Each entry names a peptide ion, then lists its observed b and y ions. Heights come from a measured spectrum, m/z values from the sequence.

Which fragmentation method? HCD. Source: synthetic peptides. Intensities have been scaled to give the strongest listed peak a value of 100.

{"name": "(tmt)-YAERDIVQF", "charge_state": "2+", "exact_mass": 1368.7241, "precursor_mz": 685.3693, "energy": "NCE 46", "ms2": [
  {"mz": 166.086, "intensity": 22, "ann": "y1"},
  {"mz": 294.145, "intensity": 2, "ann": "y2"},
  {"mz": 375.211, "intensity": 14, "ann": "b4^2"},
  {"mz": 393.234, "intensity": 49, "ann": "b1"},
  {"mz": 432.724, "intensity": 100, "ann": "b5^2"},
  {"mz": 464.271, "intensity": 57, "ann": "b2"},
  {"mz": 489.266, "intensity": 8, "ann": "b6^2"},
  {"mz": 538.801, "intensity": 4, "ann": "b7^2"},
  {"mz": 593.313, "intensity": 59, "ann": "b3"},
  {"mz": 621.324, "intensity": 2, "ann": "y5"},
  {"mz": 749.414, "intensity": 6, "ann": "b4"},
  {"mz": 777.425, "intensity": 12, "ann": "y6"},
  {"mz": 864.441, "intensity": 20, "ann": "b5"},
  {"mz": 906.468, "intensity": 2, "ann": "y7"},
  {"mz": 977.505, "intensity": 10, "ann": "y8"}
]}

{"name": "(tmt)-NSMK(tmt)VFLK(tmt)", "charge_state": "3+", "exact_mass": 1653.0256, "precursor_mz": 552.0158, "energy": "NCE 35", "ms2": [
  {"mz": 344.213, "intensity": 43, "ann": "b1"},
  {"mz": 376.276, "intensity": 100, "ann": "y1"},
  {"mz": 431.245, "intensity": 19, "ann": "b2"},
  {"mz": 460.275, "intensity": 70, "ann": "b4^2"},
  {"mz": 489.360, "intensity": 44, "ann": "y2"},
  {"mz": 509.810, "intensity": 67, "ann": "b5^2"},
  {"mz": 546.881, "intensity": 22, "ann": "y5^2"},
  {"mz": 562.286, "intensity": 12, "ann": "b3"},
  {"mz": 583.344, "intensity": 52, "ann": "b6^2"},
  {"mz": 612.401, "intensity": 16, "ann": "y6^2"},
  {"mz": 636.428, "intensity": 39, "ann": "y3"},
  {"mz": 639.886, "intensity": 26, "ann": "b7^2"},
  {"mz": 655.917, "intensity": 33, "ann": "y7^2"},
  {"mz": 735.497, "intensity": 18, "ann": "y4"},
  {"mz": 1018.612, "intensity": 3, "ann": "b5"}
]}

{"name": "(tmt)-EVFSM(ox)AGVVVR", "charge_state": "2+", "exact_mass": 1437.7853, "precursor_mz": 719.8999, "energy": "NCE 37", "ms2": [
  {"mz": 175.119, "intensity": 100, "ann": "y1"},
  {"mz": 274.187, "intensity": 7, "ann": "y2"},
  {"mz": 359.213, "intensity": 96, "ann": "b1"},
  {"mz": 373.256, "intensity": 8, "ann": "y3"},
  {"mz": 458.281, "intensity": 53, "ann": "b2"},
  {"mz": 529.346, "intensity": 11, "ann": "y5"},
  {"mz": 600.383, "intensity": 30, "ann": "y6"},
  {"mz": 605.350, "intensity": 39, "ann": "b3"},
  {"mz": 692.382, "intensity": 32, "ann": "b4"},
  {"mz": 834.450, "intensity": 4, "ann": "y8"},
  {"mz": 839.417, "intensity": 8, "ann": "b5"},
  {"mz": 910.454, "intensity": 6, "ann": "b6"},
  {"mz": 967.476, "intensity": 22, "ann": "b7"},
  {"mz": 981.519, "intensity": 6, "ann": "y9"},
  {"mz": 1066.544, "intensity": 12, "ann": "b8"},
  {"mz": 1080.587, "intensity": 9, "ann": "y10"},
  {"mz": 1165.612, "intensity": 5, "ann": "b9"},
  {"mz": 1264.681, "intensity": 5, "ann": "b10"}
]}

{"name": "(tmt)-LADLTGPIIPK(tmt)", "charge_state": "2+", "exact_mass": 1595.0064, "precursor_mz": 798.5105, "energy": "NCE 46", "ms2": [
  {"mz": 343.254, "intensity": 32, "ann": "b1"},
  {"mz": 376.276, "intensity": 21, "ann": "y1"},
  {"mz": 414.291, "intensity": 17, "ann": "b2"},
  {"mz": 473.328, "intensity": 76, "ann": "y2"},
  {"mz": 529.318, "intensity": 100, "ann": "b3"},
  {"mz": 586.413, "intensity": 5, "ann": "y3"},
  {"mz": 642.402, "intensity": 16, "ann": "b4"},
  {"mz": 743.450, "intensity": 11, "ann": "b5"},
  {"mz": 800.472, "intensity": 21, "ann": "b6"},
  {"mz": 897.524, "intensity": 5, "ann": "b7"},
  {"mz": 1010.608, "intensity": 4, "ann": "b8"}
]}

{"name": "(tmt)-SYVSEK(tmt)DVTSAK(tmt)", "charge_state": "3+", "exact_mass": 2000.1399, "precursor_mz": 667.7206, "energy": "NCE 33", "ms2": [
  {"mz": 317.202, "intensity": 2, "ann": "b1"},
  {"mz": 376.276, "intensity": 3, "ann": "y1"},
  {"mz": 447.313, "intensity": 2, "ann": "y2"},
  {"mz": 480.266, "intensity": 3, "ann": "b2"},
  {"mz": 534.345, "intensity": 3, "ann": "y3"},
  {"mz": 576.837, "intensity": 2, "ann": "b6^2"},
  {"mz": 579.334, "intensity": 3, "ann": "b3"},
  {"mz": 603.877, "intensity": 4, "ann": "y7^2"},
  {"mz": 634.350, "intensity": 20, "ann": "b7^2"},
  {"mz": 635.393, "intensity": 5, "ann": "y4"},
  {"mz": 666.366, "intensity": 1, "ann": "b4"},
  {"mz": 668.398, "intensity": 100, "ann": "y8^2"},
  {"mz": 683.885, "intensity": 4, "ann": "b8^2"},
  {"mz": 711.914, "intensity": 4, "ann": "y9^2"},
  {"mz": 734.461, "intensity": 7, "ann": "y5"},
  {"mz": 761.448, "intensity": 3, "ann": "y10^2"},
  {"mz": 777.924, "intensity": 1, "ann": "b10^2"},
  {"mz": 795.409, "intensity": 2, "ann": "b5"},
  {"mz": 813.443, "intensity": 2, "ann": "b11^2"},
  {"mz": 842.980, "intensity": 3, "ann": "y11^2"},
  {"mz": 849.488, "intensity": 2, "ann": "y6"}
]}

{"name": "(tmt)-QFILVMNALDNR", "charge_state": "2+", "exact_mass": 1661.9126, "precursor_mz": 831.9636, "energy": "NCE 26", "ms2": [
  {"mz": 289.162, "intensity": 100, "ann": "y2"},
  {"mz": 358.229, "intensity": 33, "ann": "b1"},
  {"mz": 505.297, "intensity": 25, "ann": "b2"},
  {"mz": 618.381, "intensity": 25, "ann": "b3"},
  {"mz": 731.465, "intensity": 25, "ann": "b4"},
  {"mz": 830.534, "intensity": 25, "ann": "b5"},
  {"mz": 932.462, "intensity": 17, "ann": "y8"},
  {"mz": 961.574, "intensity": 17, "ann": "b6"},
  {"mz": 1045.546, "intensity": 25, "ann": "y9"},
  {"mz": 1146.654, "intensity": 8, "ann": "b8"},
  {"mz": 1158.630, "intensity": 17, "ann": "y10"},
  {"mz": 1305.698, "intensity": 25, "ann": "y11"},
  {"mz": 1374.765, "intensity": 50, "ann": "b10"}
]}

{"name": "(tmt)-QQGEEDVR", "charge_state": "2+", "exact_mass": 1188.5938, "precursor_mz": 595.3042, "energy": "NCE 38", "ms2": [
  {"mz": 175.119, "intensity": 18, "ann": "y1"},
  {"mz": 274.187, "intensity": 100, "ann": "y2"},
  {"mz": 358.229, "intensity": 9, "ann": "b1"},
  {"mz": 389.214, "intensity": 3, "ann": "y3"},
  {"mz": 486.287, "intensity": 5, "ann": "b2"},
  {"mz": 518.257, "intensity": 2, "ann": "y4"},
  {"mz": 672.351, "intensity": 6, "ann": "b4"},
  {"mz": 801.394, "intensity": 4, "ann": "b5"},
  {"mz": 832.380, "intensity": 4, "ann": "y7"},
  {"mz": 916.421, "intensity": 48, "ann": "b6"}
]}